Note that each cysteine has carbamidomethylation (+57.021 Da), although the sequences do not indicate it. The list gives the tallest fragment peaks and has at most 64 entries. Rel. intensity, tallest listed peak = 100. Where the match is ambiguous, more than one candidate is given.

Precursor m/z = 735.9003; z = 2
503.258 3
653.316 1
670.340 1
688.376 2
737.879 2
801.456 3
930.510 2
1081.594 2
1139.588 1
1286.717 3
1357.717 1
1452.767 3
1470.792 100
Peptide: IAENIELGKPGSSR
Certainty: 0.90
Next best: none found
Modifications: none
Formula: C62H107N19O22
Bonds covered: 5 of 13
Peptide ends: one end was not made by the enzyme
Order taken from the database: A2-I5, G8-K9, P10-R14
Peaks accounted for: y5 at 503.258, y7 at 688.376, y8 at 801.456, y9 at 930.510, y13 at 1357.717, b6 at 670.340, b6-NH3 at 653.316, precursor at 1470.792

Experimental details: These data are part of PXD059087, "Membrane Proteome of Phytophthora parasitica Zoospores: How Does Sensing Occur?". Organism: Phytophthora nicotianae. Sample details: material: zoospore flagella membrane fraction; time: zoospore stage; medium: V8 liquid medium, then 2% water agar for 7 days, zoospores released in water; extract: membrane-enriched (Mem-PER), SDS-PAGE gel band in-gel tryptic digest. The proteins had been digested by trypsin. MS used: timsTOF Pro.